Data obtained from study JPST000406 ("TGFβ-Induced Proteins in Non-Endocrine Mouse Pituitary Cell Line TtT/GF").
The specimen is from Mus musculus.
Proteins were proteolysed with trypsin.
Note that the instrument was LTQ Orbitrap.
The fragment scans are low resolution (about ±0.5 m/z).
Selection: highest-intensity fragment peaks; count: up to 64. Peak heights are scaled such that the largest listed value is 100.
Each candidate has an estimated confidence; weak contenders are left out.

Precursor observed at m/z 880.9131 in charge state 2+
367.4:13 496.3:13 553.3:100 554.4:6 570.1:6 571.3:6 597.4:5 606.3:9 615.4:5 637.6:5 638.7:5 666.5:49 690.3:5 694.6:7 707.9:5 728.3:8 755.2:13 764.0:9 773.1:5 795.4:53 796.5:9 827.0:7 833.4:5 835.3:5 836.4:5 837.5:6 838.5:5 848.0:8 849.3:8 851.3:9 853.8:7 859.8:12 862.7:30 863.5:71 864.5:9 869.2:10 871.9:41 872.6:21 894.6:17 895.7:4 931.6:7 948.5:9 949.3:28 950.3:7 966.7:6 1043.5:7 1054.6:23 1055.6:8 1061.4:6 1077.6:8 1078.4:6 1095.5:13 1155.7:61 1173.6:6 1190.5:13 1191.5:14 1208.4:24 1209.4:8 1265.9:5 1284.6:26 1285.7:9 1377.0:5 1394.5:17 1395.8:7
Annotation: 367.4 (y3 +SVR(+6)), 496.3 (y4 +E), 553.3 (y5 +G), 666.5 (y6 +I), 795.4 (y7 +E), 894.6 (y8 +V), 1054.6 (y9 +C(cam)), 1155.7 (y10 +T), 1284.6 (y11 +E), 764.0 (y13++ +NQ), 606.3 (b5), 1095.5 (b9), 1208.4 (b10 +I), 1394.5 (b12 +GE), 1395.8 (y12-NH3), 690.3 (b6-NH3), 849.3 (b7-H2O), 948.5 (b8-H2O), 949.3 (b8-NH3), 1077.6 (b9-H2O), 1190.5 (b10-H2O), 1191.5 (b10-NH3), 871.9 (p-H2O++), 554.4 (y5 iso1), 796.5 (y7 iso1), 895.7 (y8 iso1), 950.3 (b8-NH3 iso1), 1055.6 (y9 iso1), 1209.4 (b10 iso1), 1285.7 (y11 iso1)
Top hit: FSNQETC(cam)VEIGESVR(+6) (99%)
Modified residues: carbamidomethylation on C7 and a heavy SILAC label on R15; Precursor error: -1.5 ppm; Bonds covered: 10 of 14; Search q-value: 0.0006; Residues whose order the peaks leave open: F1-S2, N3-Q4, S13-R15